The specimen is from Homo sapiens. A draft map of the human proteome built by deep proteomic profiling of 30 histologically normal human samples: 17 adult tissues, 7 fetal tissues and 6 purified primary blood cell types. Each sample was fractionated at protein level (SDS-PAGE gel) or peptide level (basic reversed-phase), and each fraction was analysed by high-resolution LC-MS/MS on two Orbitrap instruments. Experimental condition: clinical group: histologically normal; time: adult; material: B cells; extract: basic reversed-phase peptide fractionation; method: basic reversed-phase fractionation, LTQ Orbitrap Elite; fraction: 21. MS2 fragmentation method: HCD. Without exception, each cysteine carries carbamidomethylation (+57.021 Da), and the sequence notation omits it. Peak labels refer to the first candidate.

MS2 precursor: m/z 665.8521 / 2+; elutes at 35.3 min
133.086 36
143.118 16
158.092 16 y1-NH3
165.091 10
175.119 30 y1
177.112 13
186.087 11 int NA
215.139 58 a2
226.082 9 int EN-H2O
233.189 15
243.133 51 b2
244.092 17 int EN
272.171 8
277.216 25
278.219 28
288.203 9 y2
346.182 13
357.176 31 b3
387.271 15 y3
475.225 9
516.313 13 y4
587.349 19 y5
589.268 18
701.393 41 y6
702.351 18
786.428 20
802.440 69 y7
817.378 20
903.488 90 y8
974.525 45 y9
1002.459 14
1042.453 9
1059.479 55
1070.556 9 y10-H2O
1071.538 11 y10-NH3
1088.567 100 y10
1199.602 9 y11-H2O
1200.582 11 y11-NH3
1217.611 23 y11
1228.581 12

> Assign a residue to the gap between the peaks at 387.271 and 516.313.
The spacing comes out at 129.042. That corresponds to glutamate (E), residue mass 129.043.

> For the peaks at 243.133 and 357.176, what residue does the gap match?
The distance between the peaks is 114.043, which fits the residue mass of asparagine (N), 114.043.

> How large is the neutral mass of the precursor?
1329.690 Da, from (m/z − 1.00728) × 2.

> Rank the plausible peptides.
IENATTNAEVLR
Match probability: 0.99

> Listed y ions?
y1, y2, y3, y4, y5, y6, y7, y8, y9, y10 and y11.

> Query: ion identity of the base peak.
The ion at m/z 1088.567 is y10, corresponding to the last 10 residues (NATTNAEVLR), charge 1+.

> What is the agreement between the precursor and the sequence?
m/z calculated: 665.8517. Resulting error: +0.6 ppm.

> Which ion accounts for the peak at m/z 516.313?
The peak at m/z 516.313 is y4: the last 4 residues (EVLR), charge 1+.